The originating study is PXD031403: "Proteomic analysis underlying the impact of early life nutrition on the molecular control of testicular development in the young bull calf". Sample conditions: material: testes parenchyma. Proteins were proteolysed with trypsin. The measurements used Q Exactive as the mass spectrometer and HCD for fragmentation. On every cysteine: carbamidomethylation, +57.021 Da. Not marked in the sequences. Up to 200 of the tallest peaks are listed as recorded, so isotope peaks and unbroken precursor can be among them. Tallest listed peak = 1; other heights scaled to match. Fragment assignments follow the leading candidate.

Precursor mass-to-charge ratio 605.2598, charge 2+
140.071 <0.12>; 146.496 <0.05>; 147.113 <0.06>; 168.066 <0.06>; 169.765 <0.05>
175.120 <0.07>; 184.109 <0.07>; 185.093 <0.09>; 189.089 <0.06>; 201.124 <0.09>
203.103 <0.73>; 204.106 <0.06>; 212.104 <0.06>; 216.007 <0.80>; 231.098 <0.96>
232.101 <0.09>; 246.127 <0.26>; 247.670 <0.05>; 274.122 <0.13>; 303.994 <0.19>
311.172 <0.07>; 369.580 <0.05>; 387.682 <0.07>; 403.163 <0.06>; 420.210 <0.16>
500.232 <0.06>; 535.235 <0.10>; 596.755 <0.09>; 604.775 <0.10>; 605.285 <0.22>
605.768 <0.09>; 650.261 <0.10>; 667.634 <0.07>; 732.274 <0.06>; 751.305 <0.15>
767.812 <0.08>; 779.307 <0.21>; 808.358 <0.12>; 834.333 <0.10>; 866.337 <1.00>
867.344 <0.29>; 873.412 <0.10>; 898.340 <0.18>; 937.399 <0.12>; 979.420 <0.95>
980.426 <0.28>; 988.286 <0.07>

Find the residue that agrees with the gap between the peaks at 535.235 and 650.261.
The gap is 115.026, which matches aspartate (D), residue mass 115.027.

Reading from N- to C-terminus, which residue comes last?
Lysine [K].

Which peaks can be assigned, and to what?
147.113 is y1 +K, 420.210 is y4 +TGD, 535.235 is y5 +D, 650.261 is y6 +D, 779.307 is y7 +E, 866.337 is y8 +S, 979.420 is y9 +I, 231.098 is b2 +TE, 203.103 is a2, 201.124 is internal IS, 204.106 is a2 M+1, 232.101 is b2 M+1, 867.344 is y8 M+1, 980.426 is y9 M+1

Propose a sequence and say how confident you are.
TEISEDDTGDK
Reliability: very strong
Could also be: none

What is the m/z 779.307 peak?
m/z 779.307 is labelled y7, which refers to the last 7 residues (EDDTGDK), charge 1+.

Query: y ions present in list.
y1, y4, y5, y6, y7, y8 and y9.